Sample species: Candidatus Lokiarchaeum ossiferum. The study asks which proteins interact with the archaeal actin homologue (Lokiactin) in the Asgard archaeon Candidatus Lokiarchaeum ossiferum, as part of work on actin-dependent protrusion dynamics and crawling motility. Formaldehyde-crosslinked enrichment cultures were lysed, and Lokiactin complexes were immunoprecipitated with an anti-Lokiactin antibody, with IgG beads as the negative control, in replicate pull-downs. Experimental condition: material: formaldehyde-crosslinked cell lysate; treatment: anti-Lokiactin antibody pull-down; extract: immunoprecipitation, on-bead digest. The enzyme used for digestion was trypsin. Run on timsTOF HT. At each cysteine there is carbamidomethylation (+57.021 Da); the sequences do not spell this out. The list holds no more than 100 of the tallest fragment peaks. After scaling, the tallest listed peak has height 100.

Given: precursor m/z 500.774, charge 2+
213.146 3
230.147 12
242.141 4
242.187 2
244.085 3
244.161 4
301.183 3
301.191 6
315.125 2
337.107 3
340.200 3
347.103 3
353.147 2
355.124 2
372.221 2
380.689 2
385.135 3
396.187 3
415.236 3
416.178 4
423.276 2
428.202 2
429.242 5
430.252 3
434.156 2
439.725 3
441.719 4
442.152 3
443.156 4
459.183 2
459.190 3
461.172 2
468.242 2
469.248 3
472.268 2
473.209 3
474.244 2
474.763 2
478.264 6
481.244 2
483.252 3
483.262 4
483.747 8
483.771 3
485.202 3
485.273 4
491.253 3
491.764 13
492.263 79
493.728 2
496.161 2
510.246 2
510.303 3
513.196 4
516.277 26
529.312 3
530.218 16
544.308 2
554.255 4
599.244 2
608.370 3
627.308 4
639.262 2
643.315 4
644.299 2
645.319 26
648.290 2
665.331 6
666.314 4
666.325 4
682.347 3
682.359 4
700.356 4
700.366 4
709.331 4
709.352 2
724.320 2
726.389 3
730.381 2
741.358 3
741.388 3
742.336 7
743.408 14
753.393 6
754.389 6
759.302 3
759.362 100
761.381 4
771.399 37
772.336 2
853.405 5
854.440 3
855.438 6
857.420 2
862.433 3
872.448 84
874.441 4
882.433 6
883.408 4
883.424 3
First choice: KLNESQGPK
Confidence in the match: favoured, 75%
Other possibilities: something unlisted - outside chance, 25%
Interpreted peaks: 242.187 = b2, 244.161 = y2, 301.183 = y3, 429.242 = y4, 459.183 = internal NESQ, 468.242 = b4-17, 485.273 = b4, 491.764 = precursor-18^2, 492.263 = precursor-17^2, 516.277 = y5, 627.308 = y6-18, 645.319 = y6, 682.347 = b6-18, 700.366 = b6, 741.358 = y7-18, 742.336 = y7-17, 759.362 = y7, 854.440 = b8, 872.448 = y8